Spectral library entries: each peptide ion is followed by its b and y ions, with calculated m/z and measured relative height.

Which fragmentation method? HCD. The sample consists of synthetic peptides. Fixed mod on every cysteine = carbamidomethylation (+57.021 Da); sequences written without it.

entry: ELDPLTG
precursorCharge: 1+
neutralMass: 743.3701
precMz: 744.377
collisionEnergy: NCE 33
mass: [177.087,243.134,290.171,358.161,387.224,455.214,502.251,568.298,669.345]
y: [120,60,120,180,999,100,70,130,170]
assignment: ["y2","b2","y3","b3","y4","b4","y5","b5","b6"]

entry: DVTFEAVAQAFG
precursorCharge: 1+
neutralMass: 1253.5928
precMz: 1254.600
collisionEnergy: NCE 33
mass: [215.103,223.108,294.145,316.150,422.203,463.219,592.261,663.298,762.367,833.404,1032.500]
y: [50,40,50,210,40,60,390,999,310,220,120]
assignment: ["b2","y2","y3","b3","y4","b4","b5","b6","b7","b8","b10"]

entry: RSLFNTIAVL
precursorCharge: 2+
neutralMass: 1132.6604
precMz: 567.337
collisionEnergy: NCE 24
mass: [132.102,231.170,302.207,360.195,416.737,452.256,501.790,618.336,719.383,832.468,903.505,1002.573]
y: [90,190,40,60,370,799,160,20,130,270,999,210]
assignment: ["y1","y2","y3","b6^2+","b7^2+","b8^2+","b9^2+","b5","b6","b7","b8","b9"]

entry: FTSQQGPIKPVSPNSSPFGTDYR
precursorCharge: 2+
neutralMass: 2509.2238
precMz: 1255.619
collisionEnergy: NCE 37
mass: [175.119,249.123,338.182,464.214,592.273,611.278,649.294,826.407,855.400,942.432,959.987,1029.464,1240.559,1327.591,1426.660,1523.713,1651.807,1861.944]
y: [110,180,999,50,50,40,30,60,220,50,30,70,220,160,50,679,130,30]
assignment: ["y1","b2","y2","b4","b5","y5","b6","y15^2+","y7","y8","y18^2+","y9","y11","y12","y13","y14","y15","y17"]

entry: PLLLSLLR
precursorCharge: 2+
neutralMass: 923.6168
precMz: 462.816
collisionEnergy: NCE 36
mass: [175.119,211.144,288.203,324.228,401.287,488.319,601.403,714.487,827.571]
y: [280,609,60,140,80,370,539,999,569]
assignment: ["y1","b2","y2","b3","y3","y4","y5","y6","y7"]

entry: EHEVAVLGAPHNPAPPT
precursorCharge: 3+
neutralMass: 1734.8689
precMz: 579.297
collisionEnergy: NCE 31
mass: [120.066,217.118,267.109,314.171,389.708,396.151,418.219,482.261,495.220,566.257,570.793,627.815,665.325,676.341,711.860,778.409,830.416,835.431,906.468]
y: [70,420,170,999,20,140,20,10,80,100,50,290,150,60,280,50,20,40,40]
assignment: ["y1","y2","b2","y3","b7^2+","b3","b8^2+","y5","b4","b5","b11^2+","b12^2+","b6","b13^2+","b14^2+","b7","y8","b8","b9"]

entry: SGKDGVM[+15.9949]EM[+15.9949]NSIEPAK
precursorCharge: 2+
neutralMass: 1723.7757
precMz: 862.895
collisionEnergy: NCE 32
mass: [145.061,147.113,218.150,273.156,315.203,388.183,444.245,445.204,544.273,557.329,644.361,691.308,758.404,820.351,905.440,1034.482,1181.518,1281.545,1410.588,1452.635]
y: [10,230,150,80,999,230,140,80,150,20,70,20,50,20,20,60,50,20,80,20]
assignment: ["b2","y1","y2","b3","y3","b4","y4","b5","b6","y5","y6","b7","y7","b8","y8","y9","y10","b12","b13","y13"]

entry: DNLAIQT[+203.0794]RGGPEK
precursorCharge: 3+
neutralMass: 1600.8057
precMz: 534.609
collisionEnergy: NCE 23
mass: [147.113,230.077,343.161,373.208,414.198,487.251,527.282,538.273,594.815,630.333,643.352,686.875]
y: [40,699,250,10,150,10,20,120,509,999,120,649]
assignment: ["y1","b2","b3","y3","b4","y5","b5","y8^2+","y9^2+","y10^2+","y6","y11^2+"]

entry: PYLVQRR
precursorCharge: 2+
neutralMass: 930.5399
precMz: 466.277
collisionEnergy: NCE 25
mass: [175.119,261.123,331.220,336.219,374.207,417.751,459.279,473.276,558.347,671.431,757.436]
y: [999,569,90,210,300,200,110,80,190,330,619]
assignment: ["y1","b2","y2","y5^2+","b3","y6^2+","y3","b4","y4","y5","b6"]

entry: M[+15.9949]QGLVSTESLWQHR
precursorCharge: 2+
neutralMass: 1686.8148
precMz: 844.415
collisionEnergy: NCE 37
mass: [175.119,276.101,312.178,333.123,440.236,446.207,478.241,626.316,739.400,826.432,955.474,1056.522,1143.554,1242.623,1355.707,1412.728]
y: [629,779,240,999,180,260,90,240,100,420,190,230,999,529,100,220]
assignment: ["y1","b2","y2","b3","y3","b4","y7^2+","y4","y5","y6","y7","y8","y9","y10","y11","y12"]

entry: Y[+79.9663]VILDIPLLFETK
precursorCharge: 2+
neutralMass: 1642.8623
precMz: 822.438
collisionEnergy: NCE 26
mass: [248.160,343.105,377.203,456.189,524.271,569.273,637.356,684.300,797.384,847.492,960.576,1075.603,1188.688,1301.771]
y: [40,689,50,639,130,130,50,280,180,999,260,789,869,190]
assignment: ["y2","b2","y3","b3","y4","b4","y5","b5","b6","y7","y8","y9","y10","y11"]

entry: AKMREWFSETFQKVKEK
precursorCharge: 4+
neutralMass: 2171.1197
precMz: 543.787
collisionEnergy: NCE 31
mass: [147.113,200.139,211.143,276.155,308.665,316.211,380.240,401.705,404.250,408.559,453.774,457.582,475.239,487.281,503.319,504.298,518.755,519.608,568.819,583.277,590.299,612.335,614.656,616.324,631.414,632.998,633.800,658.336,676.012,685.869,701.035,707.335,759.472,771.364,778.909,802.403,835.411,843.430,906.541,949.471,1007.588,1165.546]
y: [240,110,40,110,40,40,20,80,100,10,60,20,120,30,230,180,50,10,70,90,30,360,60,60,230,20,170,999,60,130,130,40,80,20,20,50,20,30,30,40,30,20]
assignment: ["y1","b2","y5^3+","y2","b5^2+","y5^2+","y6^2+","b6^2+","y3","y10^3+","y7^2+","y11^3+","b7^2+","b4","y4","y8^2+","b8^2+","y12^3+","y9^2+","b9^2+","b14^3+","y10^2+","y14^3+","b5","y5","b15^3+","b10^2+","y15^3+","b16^3+","y11^2+","y16^3+","b11^2+","y6","b12^2+","y12^2+","b6","b13^2+","y13^2+","y7","b7","y8","b9"]